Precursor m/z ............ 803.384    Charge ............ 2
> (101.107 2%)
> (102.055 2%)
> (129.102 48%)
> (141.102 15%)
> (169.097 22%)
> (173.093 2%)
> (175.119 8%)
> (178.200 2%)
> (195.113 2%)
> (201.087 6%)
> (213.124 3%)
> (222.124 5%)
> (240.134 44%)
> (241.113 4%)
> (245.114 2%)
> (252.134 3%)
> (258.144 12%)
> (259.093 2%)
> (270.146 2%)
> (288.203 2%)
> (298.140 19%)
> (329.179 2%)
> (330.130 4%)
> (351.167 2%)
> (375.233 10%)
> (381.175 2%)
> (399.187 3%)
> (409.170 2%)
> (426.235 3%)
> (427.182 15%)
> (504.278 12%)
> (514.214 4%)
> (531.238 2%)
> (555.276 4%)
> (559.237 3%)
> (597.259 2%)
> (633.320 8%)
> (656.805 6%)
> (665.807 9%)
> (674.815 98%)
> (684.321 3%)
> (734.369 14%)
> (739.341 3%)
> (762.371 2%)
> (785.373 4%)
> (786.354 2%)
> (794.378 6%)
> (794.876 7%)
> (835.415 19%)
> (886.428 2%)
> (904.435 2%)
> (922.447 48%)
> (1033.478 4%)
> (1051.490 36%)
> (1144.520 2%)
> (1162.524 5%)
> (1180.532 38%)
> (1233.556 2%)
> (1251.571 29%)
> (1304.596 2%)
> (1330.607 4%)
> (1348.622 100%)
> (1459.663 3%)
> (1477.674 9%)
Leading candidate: KEPAEESTTEESLR
Confidence: near certain, 99%
Other candidates: none found
PTMs: none; Share of listed intensity explained: 85%; Neutral mass: 1604.753 Da; Order taken from the database: none
Fragment ions:
* 101.107 = a1
* 102.055 = immonium E
* 141.102 = int PA-CO
* 169.097 = int PA
* 173.093 = int AE-CO
* 175.119 = y1
* 201.087 = int AE
* 240.134 = b2-H2O
* 258.144 = b2
* 259.093 = int EE
* 288.203 = y2
* 298.140 = int EPA
* 330.130 = int AEE
* 375.233 = y3
* 426.235 = b4
* 427.182 = int EPAE
* 504.278 = y4
* 514.214 = int PAEES
* 555.276 = b5
* 633.320 = y5
* 665.807 = y12-H2O++
* 674.815 = y12++
* 684.321 = b6
* 734.369 = y6
* 739.341 = y13++
* 794.378 = p-H2O++
* 794.876 = p-NH3++
* 835.415 = y7
* 904.435 = y8-H2O
* 922.447 = y8
* 1033.478 = y9-H2O
* 1051.490 = y9
* 1162.524 = y10-H2O
* 1180.532 = y10
* 1233.556 = y11-H2O
* 1251.571 = y11
* 1330.607 = y12-H2O
* 1348.622 = y12
* 1459.663 = y13-H2O
* 1477.674 = y13

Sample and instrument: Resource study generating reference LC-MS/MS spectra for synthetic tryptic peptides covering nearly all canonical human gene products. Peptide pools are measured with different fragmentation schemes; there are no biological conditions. The sample: run type: standard. Fragmentation used: HCD. The sample consists of synthetic peptides.